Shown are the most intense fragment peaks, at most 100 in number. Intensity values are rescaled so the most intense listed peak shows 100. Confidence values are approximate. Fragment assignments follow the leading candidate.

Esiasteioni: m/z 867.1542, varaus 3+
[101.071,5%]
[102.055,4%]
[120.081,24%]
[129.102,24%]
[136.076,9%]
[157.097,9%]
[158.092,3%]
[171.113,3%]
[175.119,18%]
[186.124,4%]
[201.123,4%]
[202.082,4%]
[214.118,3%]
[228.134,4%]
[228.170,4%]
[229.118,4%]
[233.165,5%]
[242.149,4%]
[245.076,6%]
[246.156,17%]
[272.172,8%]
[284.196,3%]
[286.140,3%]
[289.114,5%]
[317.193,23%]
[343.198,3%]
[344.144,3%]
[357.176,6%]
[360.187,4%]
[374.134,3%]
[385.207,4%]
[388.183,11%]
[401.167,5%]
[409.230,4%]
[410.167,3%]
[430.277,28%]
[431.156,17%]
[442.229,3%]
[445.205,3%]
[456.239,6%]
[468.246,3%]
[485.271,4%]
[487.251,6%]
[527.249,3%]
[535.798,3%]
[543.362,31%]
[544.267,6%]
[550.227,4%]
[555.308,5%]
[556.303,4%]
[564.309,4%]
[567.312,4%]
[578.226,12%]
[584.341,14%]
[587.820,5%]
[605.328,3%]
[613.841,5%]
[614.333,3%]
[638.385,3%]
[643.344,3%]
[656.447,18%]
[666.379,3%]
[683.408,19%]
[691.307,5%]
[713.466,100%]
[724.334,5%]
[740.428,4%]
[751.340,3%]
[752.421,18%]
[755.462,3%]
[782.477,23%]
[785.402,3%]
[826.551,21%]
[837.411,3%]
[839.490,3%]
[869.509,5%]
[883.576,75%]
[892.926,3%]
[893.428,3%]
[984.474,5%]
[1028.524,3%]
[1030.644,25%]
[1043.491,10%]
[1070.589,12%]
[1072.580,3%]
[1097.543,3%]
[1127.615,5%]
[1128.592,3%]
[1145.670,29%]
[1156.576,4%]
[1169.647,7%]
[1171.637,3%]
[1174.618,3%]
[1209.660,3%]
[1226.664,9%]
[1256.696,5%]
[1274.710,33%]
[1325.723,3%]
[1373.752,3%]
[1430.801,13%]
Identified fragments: 175.119: y1 +R | 246.156: y2 +A | 317.193: y3 +A | 430.277: y4 +L | 543.362: y5 +L | 656.447: y6 +L | 713.466: y7 +G | 826.551: y8 +L | 883.576: y9 +G | 1030.644: y10 +F | 1145.670: y11 +D | 1274.710: y12 +E | 1430.801: y14 +GV | 1072.580: y21²⁺ | 228.170: b2 +VK | 343.198: b3 +D | 584.341: b5 +LQ | 683.408: b6 +V | 782.477: b7 +V | 869.509: b8 +S | 1070.589: b10 +SN | 535.798: b10²⁺ | 1169.647: b11 +V | 1226.664: b12 +G | 613.841: b12²⁺ | 785.402: b15²⁺ +VED | 158.092: y1-NH3 | 1256.696: y12-H2O | 567.312: b5-NH3 | 666.379: b6-NH3 | 605.328: b12-NH3²⁺ | 129.102: int. VG-CO | 157.097: int. VG | 171.113: int. GL | 186.124: int. NV-CO | 201.123: int. DL-CO | 202.082: int. SN | 214.118: int. NV | 228.134: int. QV | 229.118: int. DL | 242.149: int. LQ | 245.076: int. ED | 284.196: int. LGL | 286.140: int. GVE | 289.114: int. SSN | 344.144: int. VED | 357.176: int. DLQ | 385.207: int. VGVE | 388.183: int. VSSN | 401.167: int. GVED | 485.271: int. KDLQ | 101.071: imm. Q | 102.055: imm. E | 120.081: imm. F
ID: VKDLQVVSSNVGVEDFGLGLLLAAR
Confidence in the match: 98%
Chemical formula: C116H195N31O36 | Calculated monoisotopic mass: 2598.4381 Da | Precursor mass error: +1.0 ppm | Share of listed intensity explained: 76% | Bond coverage: 22 of 24 | Source protein: Succinyl-CoA:3-ketoacid coenzyme A transferase 2, mitochondrial (OXCT2, Q9BYC2) | Position in protein: 82-106 | Neutral mass: 2598.441 Da

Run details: Sample source (organism): Homo sapiens. Proteolytic enzyme: trypsin. Fragmentation type: HCD.